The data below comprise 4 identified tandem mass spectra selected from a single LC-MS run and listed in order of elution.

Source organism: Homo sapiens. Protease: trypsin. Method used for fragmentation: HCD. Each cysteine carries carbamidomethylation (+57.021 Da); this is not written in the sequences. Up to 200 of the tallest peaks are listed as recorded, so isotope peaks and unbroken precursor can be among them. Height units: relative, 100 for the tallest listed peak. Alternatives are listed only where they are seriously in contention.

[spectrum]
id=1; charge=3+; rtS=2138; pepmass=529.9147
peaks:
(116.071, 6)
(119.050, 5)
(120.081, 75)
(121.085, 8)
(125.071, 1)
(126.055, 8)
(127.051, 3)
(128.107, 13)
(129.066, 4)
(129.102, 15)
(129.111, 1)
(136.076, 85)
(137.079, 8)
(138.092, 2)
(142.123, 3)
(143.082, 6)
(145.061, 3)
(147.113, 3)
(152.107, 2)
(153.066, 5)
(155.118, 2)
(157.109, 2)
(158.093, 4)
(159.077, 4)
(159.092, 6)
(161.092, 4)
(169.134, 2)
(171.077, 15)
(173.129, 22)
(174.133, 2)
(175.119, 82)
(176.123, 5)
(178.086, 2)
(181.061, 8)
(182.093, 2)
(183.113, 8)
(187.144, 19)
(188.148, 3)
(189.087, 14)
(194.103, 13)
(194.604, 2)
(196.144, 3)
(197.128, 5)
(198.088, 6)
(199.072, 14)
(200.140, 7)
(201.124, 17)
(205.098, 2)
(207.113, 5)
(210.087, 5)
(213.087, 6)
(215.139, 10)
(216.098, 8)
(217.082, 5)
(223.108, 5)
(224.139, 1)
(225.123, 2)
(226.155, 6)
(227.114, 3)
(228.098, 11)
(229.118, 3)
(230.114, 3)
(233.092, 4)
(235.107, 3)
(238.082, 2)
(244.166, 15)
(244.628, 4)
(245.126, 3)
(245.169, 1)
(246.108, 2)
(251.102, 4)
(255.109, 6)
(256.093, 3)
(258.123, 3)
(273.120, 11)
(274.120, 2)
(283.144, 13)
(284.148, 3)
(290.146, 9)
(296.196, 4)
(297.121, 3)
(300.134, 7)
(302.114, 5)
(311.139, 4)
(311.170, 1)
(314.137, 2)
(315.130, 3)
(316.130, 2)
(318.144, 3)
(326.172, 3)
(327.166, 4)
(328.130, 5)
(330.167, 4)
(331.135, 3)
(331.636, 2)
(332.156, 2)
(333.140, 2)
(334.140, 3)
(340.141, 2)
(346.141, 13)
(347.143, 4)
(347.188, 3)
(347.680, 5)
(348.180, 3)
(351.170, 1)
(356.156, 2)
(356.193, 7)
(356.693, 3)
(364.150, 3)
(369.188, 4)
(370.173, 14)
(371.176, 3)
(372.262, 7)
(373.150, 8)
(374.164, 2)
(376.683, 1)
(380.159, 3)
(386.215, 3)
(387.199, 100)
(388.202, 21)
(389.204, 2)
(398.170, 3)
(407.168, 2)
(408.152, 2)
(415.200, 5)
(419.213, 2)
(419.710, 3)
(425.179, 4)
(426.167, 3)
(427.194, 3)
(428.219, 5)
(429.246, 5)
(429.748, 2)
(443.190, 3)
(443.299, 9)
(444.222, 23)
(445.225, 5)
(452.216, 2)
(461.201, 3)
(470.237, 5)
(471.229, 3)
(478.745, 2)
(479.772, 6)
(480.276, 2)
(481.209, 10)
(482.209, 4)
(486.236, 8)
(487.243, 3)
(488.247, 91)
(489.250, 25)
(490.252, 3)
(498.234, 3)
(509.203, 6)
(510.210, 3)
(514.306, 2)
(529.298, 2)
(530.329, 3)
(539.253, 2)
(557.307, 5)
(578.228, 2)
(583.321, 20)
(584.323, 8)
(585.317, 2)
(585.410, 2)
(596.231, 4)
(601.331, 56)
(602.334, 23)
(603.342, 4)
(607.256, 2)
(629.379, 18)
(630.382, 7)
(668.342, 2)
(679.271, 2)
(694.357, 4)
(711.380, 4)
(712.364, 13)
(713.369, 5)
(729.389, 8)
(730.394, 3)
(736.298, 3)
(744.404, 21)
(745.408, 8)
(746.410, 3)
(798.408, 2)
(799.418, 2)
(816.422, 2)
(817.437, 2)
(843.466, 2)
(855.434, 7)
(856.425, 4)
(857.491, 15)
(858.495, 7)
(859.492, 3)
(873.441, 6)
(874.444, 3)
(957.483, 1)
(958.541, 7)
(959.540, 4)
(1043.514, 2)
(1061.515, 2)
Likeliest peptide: ESFYSTGSQLTPDR (confidence 99%)
Explained intensity: 63%
Protein match: Nuclear receptor ROR-gamma (RORC, P51449)
Peak annotations: F immonium (120.081), F immonium M+1 (121.085), internal-GS-H2O (127.051), Y immonium (136.076), Y immonium M+1 (137.079), internal-GS (145.061), y1-H2O (157.109), y1-NH3 (158.093), internal-TG (159.077), y1 (175.119), y1 M+1 (176.123), internal-LT-CO (187.144), internal-LT-CO M+1 (188.148), a2 (189.087), y3++ (194.103), y3++ M+1 (194.604), internal-LT-H2O (197.128), internal-SQ-H2O (198.088), b2-H2O (199.072), internal-SF-CO (207.113), internal-PD (213.087), internal-LT (215.139), internal-SQ (216.098), b2 (217.082), internal-YS-CO (223.108), internal-STG-H2O (228.098), internal-YS-H2O (233.092), internal-SF (235.107), y4++ (244.628), internal-STG (246.108), internal-YS (251.102), y2-NH3 (273.120), y2-NH3 M+1 (274.120), internal-FY-CO (283.144), internal-FY-CO M+1 (284.148), y2 (290.146), internal-FY (311.139), internal-TPD (314.137), internal-STGS (333.140), b3-H2O (346.141), b3-H2O M+1 (347.143), y6-H2O++ (356.193), y6-H2O++ M+1 (356.693), b3 (364.150), y3-H2O (369.188), y3-NH3 (370.173), y3-NH3 M+1 (371.176), internal-TGSQ (374.164), internal-SFY-H2O (380.159), y3 (387.199), y3 M+1 (388.202), y3 M+2 (389.204), internal-SFY (398.170), y8-H2O++ (428.219), y4-H2O (470.237), y9-H2O++ (478.745), y4 (488.247), y4 M+1 (489.250), y4 M+2 (490.252), b4-H2O (509.203), b4-H2O M+1 (510.210), y5-H2O (583.321), y5-H2O M+1 (584.323), b5-H2O (596.231), y5 (601.331), y5 M+1 (602.334), y5 M+2 (603.342), y6-H2O (711.380), y6-NH3 (712.364), y6-NH3 M+1 (713.369), y6 (729.389), y6 M+1 (730.394), y7-H2O (798.408), y7 (816.422), y8-H2O (855.434), y8 (873.441), y8 M+1 (874.444), y10-H2O (1043.514), y10 (1061.515)

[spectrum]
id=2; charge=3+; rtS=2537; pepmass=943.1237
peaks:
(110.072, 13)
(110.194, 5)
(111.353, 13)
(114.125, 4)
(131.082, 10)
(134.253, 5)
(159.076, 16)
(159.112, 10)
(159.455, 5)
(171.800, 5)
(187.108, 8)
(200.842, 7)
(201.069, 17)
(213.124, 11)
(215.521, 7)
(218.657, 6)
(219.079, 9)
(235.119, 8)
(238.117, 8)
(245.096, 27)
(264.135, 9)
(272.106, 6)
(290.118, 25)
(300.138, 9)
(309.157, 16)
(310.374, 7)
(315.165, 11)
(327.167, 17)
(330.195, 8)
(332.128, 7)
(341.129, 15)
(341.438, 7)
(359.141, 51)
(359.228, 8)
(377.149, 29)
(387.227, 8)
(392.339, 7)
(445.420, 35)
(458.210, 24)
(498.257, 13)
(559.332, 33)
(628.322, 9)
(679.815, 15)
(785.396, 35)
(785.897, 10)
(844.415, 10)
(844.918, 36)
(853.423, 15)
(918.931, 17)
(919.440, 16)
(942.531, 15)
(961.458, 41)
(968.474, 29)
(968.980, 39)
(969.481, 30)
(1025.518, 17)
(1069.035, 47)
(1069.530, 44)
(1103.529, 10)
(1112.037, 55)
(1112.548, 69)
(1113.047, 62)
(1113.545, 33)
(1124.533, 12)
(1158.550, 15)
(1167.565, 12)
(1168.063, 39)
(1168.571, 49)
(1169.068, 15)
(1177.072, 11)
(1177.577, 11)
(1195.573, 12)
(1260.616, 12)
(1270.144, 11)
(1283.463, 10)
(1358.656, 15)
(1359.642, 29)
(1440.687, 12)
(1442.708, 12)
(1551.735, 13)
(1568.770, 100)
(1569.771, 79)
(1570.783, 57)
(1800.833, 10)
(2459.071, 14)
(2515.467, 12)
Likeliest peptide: SAMSVQSSLVMHPIYAYGSEEQRQK via the M+1 peak (confidence 90%)
Explained intensity: 66%
Protein match: Glutaryl-CoA dehydrogenase, mitochondrial (GCDH, Q92947)
Peak annotations: H immonium (110.072), a2 (131.082), b2 (159.076), internal-SV-CO (159.112), internal-SV (187.108), internal-MS-H2O (201.069), internal-MS (219.079), internal-HP (235.119), b3-H2O (272.106), b3 (290.118), internal-SVQ (315.165), b4-H2O (359.141), b4 (377.149), b5-H2O (458.210), y4 (559.332), y11++ (679.815), y14-H2O++ (844.415), y14-NH3++ (844.918), y14++ (853.423), y15++ (918.931), y15++ M+1 (919.440), y8 (961.458), y16++ (968.474), y16++ M+1 (968.980), y16++ M+2 (969.481), b11-H2O (1103.529), y19++ (1112.037), y19++ M+1 (1112.548), y19++ M+2 (1113.047), y19++ M+3 (1113.545), y9 (1124.533), y20-NH3++ (1167.565), y20-NH3++ M+1 (1168.063), y20-NH3++ M+2 (1168.571), y20-NH3++ M+3 (1169.068), y10 (1195.573), y22-NH3++ (1260.616), y11 (1358.656), y13-NH3 (1551.735), y13 (1568.770), y13 M+1 (1569.771), y13 M+2 (1570.783)

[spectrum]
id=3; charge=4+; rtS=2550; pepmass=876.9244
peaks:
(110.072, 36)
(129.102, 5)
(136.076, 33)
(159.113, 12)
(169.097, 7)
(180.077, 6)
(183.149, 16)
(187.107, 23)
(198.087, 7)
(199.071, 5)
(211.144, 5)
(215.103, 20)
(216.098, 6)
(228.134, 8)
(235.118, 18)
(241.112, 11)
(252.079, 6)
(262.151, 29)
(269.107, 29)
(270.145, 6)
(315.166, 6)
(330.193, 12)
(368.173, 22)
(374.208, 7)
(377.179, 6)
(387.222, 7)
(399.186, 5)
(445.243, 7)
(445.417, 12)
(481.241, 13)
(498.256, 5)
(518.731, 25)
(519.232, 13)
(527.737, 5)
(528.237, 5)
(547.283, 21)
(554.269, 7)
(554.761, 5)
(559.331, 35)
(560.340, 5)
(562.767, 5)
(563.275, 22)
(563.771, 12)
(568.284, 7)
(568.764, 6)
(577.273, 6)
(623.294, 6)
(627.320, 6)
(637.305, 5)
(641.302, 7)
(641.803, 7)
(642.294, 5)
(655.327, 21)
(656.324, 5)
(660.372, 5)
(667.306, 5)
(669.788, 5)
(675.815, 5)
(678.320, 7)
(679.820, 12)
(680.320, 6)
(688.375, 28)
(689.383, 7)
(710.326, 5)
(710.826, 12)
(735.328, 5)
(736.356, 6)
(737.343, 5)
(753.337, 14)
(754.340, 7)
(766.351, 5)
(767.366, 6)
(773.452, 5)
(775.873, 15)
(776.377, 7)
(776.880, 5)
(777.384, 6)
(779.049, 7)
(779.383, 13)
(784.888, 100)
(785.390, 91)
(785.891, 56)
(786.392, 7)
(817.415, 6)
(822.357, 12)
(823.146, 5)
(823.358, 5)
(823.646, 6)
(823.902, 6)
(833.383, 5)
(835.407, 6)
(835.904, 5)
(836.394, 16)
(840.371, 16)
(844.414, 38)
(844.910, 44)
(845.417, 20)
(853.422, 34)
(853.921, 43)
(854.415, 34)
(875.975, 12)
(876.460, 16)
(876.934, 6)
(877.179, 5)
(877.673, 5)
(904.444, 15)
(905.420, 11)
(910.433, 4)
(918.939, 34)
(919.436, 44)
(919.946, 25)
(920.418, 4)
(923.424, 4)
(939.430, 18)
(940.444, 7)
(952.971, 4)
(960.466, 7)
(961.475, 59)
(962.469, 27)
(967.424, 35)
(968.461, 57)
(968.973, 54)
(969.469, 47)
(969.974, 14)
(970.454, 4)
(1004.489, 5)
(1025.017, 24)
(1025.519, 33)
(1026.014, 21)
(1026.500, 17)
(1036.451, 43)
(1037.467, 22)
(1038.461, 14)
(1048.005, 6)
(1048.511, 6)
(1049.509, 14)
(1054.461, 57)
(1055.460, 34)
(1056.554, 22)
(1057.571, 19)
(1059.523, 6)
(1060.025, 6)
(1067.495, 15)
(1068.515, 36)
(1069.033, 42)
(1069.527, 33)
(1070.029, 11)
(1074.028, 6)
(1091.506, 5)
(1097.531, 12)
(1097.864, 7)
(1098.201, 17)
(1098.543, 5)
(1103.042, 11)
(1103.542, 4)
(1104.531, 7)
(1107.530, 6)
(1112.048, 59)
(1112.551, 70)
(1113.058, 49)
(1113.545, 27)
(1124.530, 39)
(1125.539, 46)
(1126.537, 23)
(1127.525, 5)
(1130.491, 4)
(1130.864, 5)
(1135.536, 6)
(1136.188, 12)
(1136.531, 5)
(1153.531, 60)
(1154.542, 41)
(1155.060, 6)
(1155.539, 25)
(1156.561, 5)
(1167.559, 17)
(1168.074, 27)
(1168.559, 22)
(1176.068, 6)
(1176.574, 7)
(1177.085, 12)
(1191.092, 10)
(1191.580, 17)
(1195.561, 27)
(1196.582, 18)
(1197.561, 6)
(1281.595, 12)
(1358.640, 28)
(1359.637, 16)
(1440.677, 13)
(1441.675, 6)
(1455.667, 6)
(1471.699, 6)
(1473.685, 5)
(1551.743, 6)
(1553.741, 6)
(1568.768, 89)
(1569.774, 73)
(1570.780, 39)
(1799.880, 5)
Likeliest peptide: VDSGYRSAMSVQSSLVMHPIYAYGSEEQRQK via the M+1 peak (confidence 90%)
Explained intensity: 68%
Protein match: Glutaryl-CoA dehydrogenase, mitochondrial (GCDH, Q92947)
Peak annotations: H immonium (110.072), y1-H2O (129.102), Y immonium (136.076), internal-PI-CO (183.149), a2 (187.107), internal-QS-H2O (198.087), internal-PI (211.144), b2 (215.103), internal-QS (216.098), internal-VQ (228.134), internal-HP (235.118), internal-MH-CO (241.112), internal-MH (269.107), internal-SVQ (315.166), internal-VMH (368.173), internal-PIY (374.208), internal-SSLV (387.222), internal-PIYA (445.243), y8++ (481.241), b10-H2O++ (518.731), b10-H2O++ M+1 (519.232), b10++ (527.737), b10++ M+1 (528.237), y4 (559.331), y9++ (562.767), b11-NH3++ (568.764), b11++ (577.273), b12++ (641.302), b12++ M+1 (641.803), b13-H2O++ (675.815), b6 (678.320), y11++ (679.820), y11++ M+1 (680.320), y5 (688.375), y5 M+1 (689.383), y12++ (736.356), b15-H2O++ (775.873), b15-H2O++ M+1 (776.377), b15-H2O++ M+2 (776.880), b15-H2O++ M+3 (777.384), b15++ (784.888), b15++ M+1 (785.390), b15++ M+2 (785.891), b15++ M+3 (786.392), y6 (817.415), y29++++ (823.146), b8 (836.394), y14-H2O++ (844.414), y14-NH3++ (844.910), y14-NH3++ M+1 (845.417), y14++ (853.422), y14++ M+1 (853.921), y14++ M+2 (854.415), y7 (904.444), y15-NH3++ (910.433), y15++ (918.939), y15++ M+1 (919.436), y15++ M+2 (919.946), b26+++ (939.430), y8 (961.475), b9 (967.424), b18++ (968.461), y17++ (1025.017), y17++ M+1 (1025.519), y17++ M+2 (1026.014), b10-H2O (1036.451), b10 (1054.461), b10 M+1 (1055.460), y18-H2O++ (1059.523), y18-H2O++ M+1 (1060.025), y18++ (1068.515), y19-H2O++ (1103.042), y19-H2O++ M+1 (1103.542), y19++ (1112.048), y19++ M+1 (1112.551), y19++ M+2 (1113.058), y9 (1124.530), a11 (1125.539), a11 M+1 (1126.537), y30+++ (1135.536), b11 (1153.531), b11 M+1 (1154.542), b21++ (1155.060), b11 M+2 (1155.539), y20-NH3++ (1167.559), precursor+++ (1168.559), y20++ (1176.068), y20++ M+1 (1176.574), y20++ M+2 (1177.085), y10 (1195.561), b12 (1281.595), y11 (1358.640), y11 M+1 (1359.637), b14 (1455.667), y12 (1471.699), y13-NH3 (1551.743), b15 (1568.768), b15 M+1 (1569.774), b15 M+2 (1570.780)

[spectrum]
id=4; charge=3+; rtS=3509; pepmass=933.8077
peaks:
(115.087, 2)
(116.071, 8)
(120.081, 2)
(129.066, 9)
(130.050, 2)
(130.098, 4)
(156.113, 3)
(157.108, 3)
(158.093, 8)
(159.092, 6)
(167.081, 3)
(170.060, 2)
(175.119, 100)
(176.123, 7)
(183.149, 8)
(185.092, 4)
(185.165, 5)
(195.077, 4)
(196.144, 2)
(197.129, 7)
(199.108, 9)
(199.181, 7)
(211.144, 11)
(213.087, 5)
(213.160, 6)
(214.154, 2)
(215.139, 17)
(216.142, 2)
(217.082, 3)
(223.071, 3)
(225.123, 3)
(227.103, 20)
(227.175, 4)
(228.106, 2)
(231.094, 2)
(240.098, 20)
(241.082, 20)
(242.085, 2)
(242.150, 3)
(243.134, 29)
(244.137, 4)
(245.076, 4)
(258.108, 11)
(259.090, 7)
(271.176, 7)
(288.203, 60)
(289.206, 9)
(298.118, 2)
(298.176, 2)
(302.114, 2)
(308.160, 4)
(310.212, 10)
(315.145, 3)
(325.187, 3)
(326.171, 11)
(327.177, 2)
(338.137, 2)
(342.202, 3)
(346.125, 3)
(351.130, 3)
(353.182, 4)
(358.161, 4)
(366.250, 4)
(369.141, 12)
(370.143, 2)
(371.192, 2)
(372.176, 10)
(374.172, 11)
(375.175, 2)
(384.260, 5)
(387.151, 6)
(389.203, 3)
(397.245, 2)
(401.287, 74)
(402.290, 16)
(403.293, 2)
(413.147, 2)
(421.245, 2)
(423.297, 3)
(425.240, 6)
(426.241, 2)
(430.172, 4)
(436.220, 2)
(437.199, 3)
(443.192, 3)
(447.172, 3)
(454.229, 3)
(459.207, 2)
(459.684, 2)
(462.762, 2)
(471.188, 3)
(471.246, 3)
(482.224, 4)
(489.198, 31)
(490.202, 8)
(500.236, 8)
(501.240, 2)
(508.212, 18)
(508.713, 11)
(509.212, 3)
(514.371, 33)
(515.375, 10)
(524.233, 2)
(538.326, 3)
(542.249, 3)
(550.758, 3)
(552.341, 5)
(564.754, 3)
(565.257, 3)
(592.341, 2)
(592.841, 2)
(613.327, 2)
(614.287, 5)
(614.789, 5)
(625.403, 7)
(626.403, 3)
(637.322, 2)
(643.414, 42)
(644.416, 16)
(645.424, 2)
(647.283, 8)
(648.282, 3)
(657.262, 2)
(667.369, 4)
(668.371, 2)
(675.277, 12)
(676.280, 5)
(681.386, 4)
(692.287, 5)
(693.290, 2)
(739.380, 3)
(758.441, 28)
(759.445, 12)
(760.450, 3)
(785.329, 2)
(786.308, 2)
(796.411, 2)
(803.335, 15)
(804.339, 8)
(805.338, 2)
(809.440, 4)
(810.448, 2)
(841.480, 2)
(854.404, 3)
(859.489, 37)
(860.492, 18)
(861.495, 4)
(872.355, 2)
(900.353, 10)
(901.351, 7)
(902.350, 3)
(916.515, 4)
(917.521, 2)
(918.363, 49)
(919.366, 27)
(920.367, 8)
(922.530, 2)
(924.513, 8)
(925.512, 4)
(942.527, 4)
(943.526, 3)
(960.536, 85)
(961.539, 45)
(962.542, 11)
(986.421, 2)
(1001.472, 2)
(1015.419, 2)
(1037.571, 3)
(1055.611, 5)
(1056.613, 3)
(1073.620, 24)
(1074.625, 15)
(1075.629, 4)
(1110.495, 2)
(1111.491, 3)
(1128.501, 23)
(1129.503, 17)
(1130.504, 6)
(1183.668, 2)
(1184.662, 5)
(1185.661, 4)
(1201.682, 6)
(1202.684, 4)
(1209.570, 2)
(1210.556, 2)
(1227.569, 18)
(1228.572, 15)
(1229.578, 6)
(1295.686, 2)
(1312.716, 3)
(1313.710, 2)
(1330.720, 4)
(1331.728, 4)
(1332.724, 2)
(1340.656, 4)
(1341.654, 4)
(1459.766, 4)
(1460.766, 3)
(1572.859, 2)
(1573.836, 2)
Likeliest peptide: PEFDWQDPLVLEEQLTTDEILIR (confidence 99%)
Explained intensity: 85%
Protein match: Glutaryl-CoA dehydrogenase, mitochondrial (GCDH, Q92947)
Peak annotations: F immonium (120.081), y1-H2O (157.108), y1-NH3 (158.093), W immonium (159.092), y1 (175.119), y1 M+1 (176.123), internal-PL-CO (183.149), internal-DP-CO (185.092), internal-LV-CO (185.165), internal-LT-H2O (197.129), a2 (199.108), internal-IL-CO (199.181), internal-PL (211.144), internal-DP (213.087), internal-LV (213.160), internal-QL-CO (214.154), internal-LT (215.139), internal-LT M+1 (216.142), internal-TD (217.082), internal-LE-H2O (225.123), b2 (227.103), internal-IL (227.175), b2 M+1 (228.106), internal-EQ-H2O (240.098), internal-QL (242.150), internal-LE (243.134), internal-LE M+1 (244.137), internal-DE (245.076), internal-EQ (258.108), y2-NH3 (271.176), y2 (288.203), y2 M+1 (289.206), internal-DW (302.114), internal-PLV (310.212), internal-WQ (315.145), internal-DPL (326.171), internal-DPL M+1 (327.177), internal-VLE (342.202), internal-TDE (346.125), internal-EQL-H2O (353.182), internal-DEI (358.161), internal-EEQ-H2O (369.141), internal-EEQ-H2O M+1 (370.143), internal-EQL (371.192), internal-LEE (372.176), b3 (374.172), b3 M+1 (375.175), y3-NH3 (384.260), internal-EEQ (387.151), y3 (401.287), y3 M+1 (402.290), y3 M+2 (403.293), y7-H2O++ (421.245), internal-PLVL (423.297), internal-DPLV (425.240), internal-DPLV M+1 (426.241), internal-DWQ (430.172), internal-TTDE (447.172), internal-QDPL (454.229), internal-TDEI (459.207), b4-H2O (471.188), internal-VLEE (471.246), b4 (489.198), b4 M+1 (490.202), internal-LEEQ (500.236), internal-LEEQ M+1 (501.240), y4 (514.371), y4 M+1 (515.375), internal-PLVLE (552.341), y10-H2O++ (592.341), y10-H2O++ M+1 (592.841), y5-H2O (625.403), y5-H2O M+1 (626.403), y5 (643.414), y5 M+1 (644.416), y5 M+2 (645.424), a5 (647.283), a5 M+1 (648.282), b5-H2O (657.262), b5 (675.277), b5 M+1 (676.280), internal-PLVLEE (681.386), y6 (758.441), y6 M+1 (759.445), y6 M+2 (760.450), b6-H2O (785.329), b6-NH3 (786.308), b6 (803.335), b6 M+1 (804.339), b6 M+2 (805.338), y7-H2O (841.480), y7 (859.489), y7 M+1 (860.492), y7 M+2 (861.495), b7-H2O (900.353), b7-H2O M+1 (901.351), b7-H2O M+2 (902.350), b7 (918.363), b7 M+1 (919.366), b7 M+2 (920.367), y8-H2O (942.527), y8-H2O M+1 (943.526), y8 (960.536), y8 M+1 (961.539), y8 M+2 (962.542), b8 (1015.419), y9-H2O (1055.611), y9-H2O M+1 (1056.613), y9 (1073.620), y9 M+1 (1074.625), y9 M+2 (1075.629), b9-H2O (1110.495), b9 (1128.501), b9 M+1 (1129.503), b9 M+2 (1130.504), y10-H2O (1183.668), y10-NH3 (1184.662), y10-NH3 M+1 (1185.661), y10 (1201.682), y10 M+1 (1202.684), b10 (1227.569), b10 M+1 (1228.572), b10 M+2 (1229.578), y11-H2O (1312.716), y11-H2O M+1 (1313.710), y11 (1330.720), y11 M+1 (1331.728), y11 M+2 (1332.724), b11 (1340.656), b11 M+1 (1341.654), y12 (1459.766), y12 M+1 (1460.766), y13 (1572.859)